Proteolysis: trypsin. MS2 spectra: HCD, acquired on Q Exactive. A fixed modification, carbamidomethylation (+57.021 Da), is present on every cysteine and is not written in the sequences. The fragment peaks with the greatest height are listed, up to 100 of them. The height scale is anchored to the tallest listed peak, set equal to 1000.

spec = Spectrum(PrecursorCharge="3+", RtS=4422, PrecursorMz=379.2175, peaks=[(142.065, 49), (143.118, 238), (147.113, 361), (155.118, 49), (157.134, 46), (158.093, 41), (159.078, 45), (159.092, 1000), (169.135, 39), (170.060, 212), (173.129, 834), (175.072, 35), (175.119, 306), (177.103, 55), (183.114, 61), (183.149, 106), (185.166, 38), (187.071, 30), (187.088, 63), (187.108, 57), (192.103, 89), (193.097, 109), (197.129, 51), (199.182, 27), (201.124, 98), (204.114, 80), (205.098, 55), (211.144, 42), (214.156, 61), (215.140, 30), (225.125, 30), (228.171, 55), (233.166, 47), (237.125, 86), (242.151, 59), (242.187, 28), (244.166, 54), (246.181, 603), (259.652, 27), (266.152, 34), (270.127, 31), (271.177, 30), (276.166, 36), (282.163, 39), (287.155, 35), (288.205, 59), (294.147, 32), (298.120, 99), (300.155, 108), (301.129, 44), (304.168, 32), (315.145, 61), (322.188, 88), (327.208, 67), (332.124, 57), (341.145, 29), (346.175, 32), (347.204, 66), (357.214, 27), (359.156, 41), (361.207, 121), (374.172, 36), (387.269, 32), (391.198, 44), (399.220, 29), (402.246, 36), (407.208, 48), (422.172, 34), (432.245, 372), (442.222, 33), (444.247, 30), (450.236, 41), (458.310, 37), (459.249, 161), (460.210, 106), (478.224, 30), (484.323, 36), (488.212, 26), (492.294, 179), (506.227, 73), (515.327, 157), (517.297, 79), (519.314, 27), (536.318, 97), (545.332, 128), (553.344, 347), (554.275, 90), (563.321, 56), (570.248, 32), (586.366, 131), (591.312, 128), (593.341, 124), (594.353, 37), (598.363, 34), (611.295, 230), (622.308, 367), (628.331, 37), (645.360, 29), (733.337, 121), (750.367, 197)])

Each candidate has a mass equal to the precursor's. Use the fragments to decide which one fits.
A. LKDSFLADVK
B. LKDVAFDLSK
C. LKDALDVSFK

Answer: A (LKDSFLADVK). Number of matched b and y ions: 9 for A, 3 for B and 3 for C.

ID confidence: 0.99
Peaks accounted for: 147.113 (y1), 228.171 (y2-H2O), 242.187 (b2), 246.181 (y2), 287.155 (b5-H2O 2+), 357.214 (b3), 361.207 (y3), 432.245 (y4), 444.247 (b4), 545.332 (y5), 563.321 (a5), 591.312 (b5)